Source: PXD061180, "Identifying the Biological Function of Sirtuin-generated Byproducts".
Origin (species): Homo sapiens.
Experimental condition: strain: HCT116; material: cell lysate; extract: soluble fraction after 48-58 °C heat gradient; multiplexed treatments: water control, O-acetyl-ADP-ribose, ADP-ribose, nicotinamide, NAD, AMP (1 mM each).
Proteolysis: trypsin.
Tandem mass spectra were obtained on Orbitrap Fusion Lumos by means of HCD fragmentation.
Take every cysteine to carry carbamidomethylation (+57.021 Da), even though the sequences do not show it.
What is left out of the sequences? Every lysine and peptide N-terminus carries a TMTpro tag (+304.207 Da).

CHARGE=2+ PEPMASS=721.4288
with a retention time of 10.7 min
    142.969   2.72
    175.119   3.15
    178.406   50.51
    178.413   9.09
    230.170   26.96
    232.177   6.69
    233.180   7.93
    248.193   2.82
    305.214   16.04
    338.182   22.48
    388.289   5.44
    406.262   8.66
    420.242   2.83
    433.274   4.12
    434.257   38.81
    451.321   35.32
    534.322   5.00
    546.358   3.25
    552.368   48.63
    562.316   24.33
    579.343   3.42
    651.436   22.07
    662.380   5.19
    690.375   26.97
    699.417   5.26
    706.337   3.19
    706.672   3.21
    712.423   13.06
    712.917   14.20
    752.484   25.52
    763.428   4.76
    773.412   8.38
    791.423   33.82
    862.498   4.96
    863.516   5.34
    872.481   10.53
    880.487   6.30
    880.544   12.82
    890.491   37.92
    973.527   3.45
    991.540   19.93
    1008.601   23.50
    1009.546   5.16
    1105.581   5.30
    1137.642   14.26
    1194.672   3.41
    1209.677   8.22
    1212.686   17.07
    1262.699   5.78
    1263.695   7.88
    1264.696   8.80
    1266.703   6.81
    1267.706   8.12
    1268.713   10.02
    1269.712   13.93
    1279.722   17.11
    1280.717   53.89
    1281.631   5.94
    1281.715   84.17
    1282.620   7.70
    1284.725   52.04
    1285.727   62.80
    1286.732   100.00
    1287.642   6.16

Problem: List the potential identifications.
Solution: EQQTVTK
Posterior probability: 99%

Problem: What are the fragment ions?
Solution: 451.321 (y1) | 552.368 (y2) | 651.436 (y3) | 752.484 (y4) | 880.544 (y5) | 1008.601 (y6) | 434.257 (b1) | 562.316 (b2) | 690.375 (b3) | 791.423 (b4) | 890.491 (b5) | 991.540 (b6) | 863.516 (y5-NH3) | 773.412 (b4-H2O) | 872.481 (b5-H2O) | 973.527 (b6-H2O) | 406.262 (a1) | 534.322 (a2) | 662.380 (a3) | 763.428 (a4) | 862.498 (a5) | 712.423 (prec-H2O++) | 712.917 (prec-NH3++) | 305.214 (cleaved tag)

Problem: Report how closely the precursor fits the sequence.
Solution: Expected m/z 721.4289; deviation -0.2 ppm.

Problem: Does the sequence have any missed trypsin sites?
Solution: No missed sites.

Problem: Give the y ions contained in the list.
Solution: y1, y2, y3, y4, y5 and y6.

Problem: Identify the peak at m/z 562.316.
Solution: m/z 562.316 is identified as b2, representing the first 2 residues (EQ), charge 1+.